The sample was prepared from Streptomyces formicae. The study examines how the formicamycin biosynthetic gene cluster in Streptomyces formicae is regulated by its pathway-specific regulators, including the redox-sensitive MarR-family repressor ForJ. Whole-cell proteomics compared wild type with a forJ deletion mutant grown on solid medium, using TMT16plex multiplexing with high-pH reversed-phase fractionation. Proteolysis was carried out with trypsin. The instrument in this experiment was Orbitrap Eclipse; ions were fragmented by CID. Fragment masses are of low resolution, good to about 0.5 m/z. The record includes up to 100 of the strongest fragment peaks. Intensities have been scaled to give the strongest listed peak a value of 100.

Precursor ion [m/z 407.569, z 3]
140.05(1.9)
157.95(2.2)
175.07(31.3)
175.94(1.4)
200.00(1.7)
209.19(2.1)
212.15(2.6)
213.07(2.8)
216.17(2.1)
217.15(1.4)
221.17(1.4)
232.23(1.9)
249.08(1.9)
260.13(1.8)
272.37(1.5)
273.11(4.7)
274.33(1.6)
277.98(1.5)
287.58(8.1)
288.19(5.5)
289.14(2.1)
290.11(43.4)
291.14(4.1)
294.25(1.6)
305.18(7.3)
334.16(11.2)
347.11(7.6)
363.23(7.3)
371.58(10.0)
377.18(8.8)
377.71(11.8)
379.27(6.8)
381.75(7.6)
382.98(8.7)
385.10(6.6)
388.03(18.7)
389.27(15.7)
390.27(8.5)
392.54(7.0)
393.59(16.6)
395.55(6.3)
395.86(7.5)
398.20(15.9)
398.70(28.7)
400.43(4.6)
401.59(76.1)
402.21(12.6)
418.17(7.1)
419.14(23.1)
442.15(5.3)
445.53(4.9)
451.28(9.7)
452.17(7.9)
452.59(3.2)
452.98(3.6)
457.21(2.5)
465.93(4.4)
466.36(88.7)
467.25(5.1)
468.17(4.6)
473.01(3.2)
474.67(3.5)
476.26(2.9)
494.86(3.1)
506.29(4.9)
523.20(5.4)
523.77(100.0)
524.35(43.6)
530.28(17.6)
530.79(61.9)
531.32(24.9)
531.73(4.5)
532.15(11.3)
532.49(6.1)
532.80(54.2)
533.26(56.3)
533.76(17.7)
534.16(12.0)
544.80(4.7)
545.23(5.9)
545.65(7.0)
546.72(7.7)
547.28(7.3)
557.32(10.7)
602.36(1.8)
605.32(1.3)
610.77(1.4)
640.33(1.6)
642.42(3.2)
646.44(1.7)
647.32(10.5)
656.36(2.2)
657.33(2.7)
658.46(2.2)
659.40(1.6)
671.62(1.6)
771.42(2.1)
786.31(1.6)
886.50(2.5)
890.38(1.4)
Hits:
#1 [TMTpro]-LRLDEDR (80%)
#2 [TMTpro]-LREVEDR (15%)
The fragments do not clearly separate these candidates.
Observed mass: 1219.685 Da
Assignments under the best match: 175.07 [y1], 290.11 [y2], 419.14 [y3], 647.32 [y5], 418.17 [b1], 287.58 [b2++], 466.36 [b5++], 523.77 [b6++], 273.11 [y2-NH3], 557.32 [b2-NH3]